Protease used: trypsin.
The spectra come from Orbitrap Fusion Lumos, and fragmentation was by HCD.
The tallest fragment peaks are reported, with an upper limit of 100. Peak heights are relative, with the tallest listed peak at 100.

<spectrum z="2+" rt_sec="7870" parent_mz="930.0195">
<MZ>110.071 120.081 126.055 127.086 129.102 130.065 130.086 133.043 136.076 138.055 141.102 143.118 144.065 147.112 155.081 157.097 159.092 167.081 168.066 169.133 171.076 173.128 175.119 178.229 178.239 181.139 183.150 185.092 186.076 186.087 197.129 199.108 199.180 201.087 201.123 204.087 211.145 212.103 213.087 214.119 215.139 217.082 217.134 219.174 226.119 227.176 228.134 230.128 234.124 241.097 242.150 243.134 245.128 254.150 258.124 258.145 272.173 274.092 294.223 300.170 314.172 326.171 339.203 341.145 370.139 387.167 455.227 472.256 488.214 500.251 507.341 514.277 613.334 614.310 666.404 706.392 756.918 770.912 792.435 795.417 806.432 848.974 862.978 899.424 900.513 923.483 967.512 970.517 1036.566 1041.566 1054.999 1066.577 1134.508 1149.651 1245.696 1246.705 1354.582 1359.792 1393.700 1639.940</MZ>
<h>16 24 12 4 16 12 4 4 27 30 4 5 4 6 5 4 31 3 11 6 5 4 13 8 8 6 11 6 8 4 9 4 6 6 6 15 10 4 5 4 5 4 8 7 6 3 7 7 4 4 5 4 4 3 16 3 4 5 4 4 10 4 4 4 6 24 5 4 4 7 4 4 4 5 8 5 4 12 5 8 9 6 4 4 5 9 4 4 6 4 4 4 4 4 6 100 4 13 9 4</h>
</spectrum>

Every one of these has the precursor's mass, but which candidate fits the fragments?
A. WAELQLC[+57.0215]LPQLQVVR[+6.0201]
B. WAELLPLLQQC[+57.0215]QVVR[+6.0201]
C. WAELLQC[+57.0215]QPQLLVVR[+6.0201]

(B)
Matched b and y ions: 6 for A, 11 for B and 7 for C.

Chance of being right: 0.99
Labelled peaks: 133.043: imm C(cam), 159.092: imm W, 181.139: y1, 230.128: a2, 258.124: b2, 314.172: internal AEL, 387.167: b3, 472.256: a4, 500.251: b4, 613.334: b5, 795.417: y6, 923.483: y7, 1036.566: y8, 1149.651: y9, 1246.705: y10, 1359.792: y11